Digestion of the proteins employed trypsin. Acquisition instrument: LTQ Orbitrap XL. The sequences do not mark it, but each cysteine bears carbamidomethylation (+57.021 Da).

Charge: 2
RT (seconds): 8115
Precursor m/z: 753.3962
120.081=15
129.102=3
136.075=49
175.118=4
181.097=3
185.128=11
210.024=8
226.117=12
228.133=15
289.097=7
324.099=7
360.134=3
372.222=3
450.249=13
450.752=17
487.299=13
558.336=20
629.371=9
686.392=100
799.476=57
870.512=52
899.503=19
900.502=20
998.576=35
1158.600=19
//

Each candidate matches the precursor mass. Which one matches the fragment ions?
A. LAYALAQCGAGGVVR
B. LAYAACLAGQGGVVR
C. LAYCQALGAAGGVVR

Candidate C, LAYCQALGAAGGVVR.

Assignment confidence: firm, 99%
Matched peaks: 175.12 -> y1 | 487.30 -> y5 | 558.34 -> y6 | 629.37 -> y7 | 686.39 -> y8 | 799.48 -> y9 | 870.51 -> y10 | 998.58 -> y11 | 1158.60 -> y12 | 185.13 -> b2 | 289.10 -> internal-CQ | 324.10 -> internal-YC | 360.13 -> internal-CQA | 136.08 -> imm Y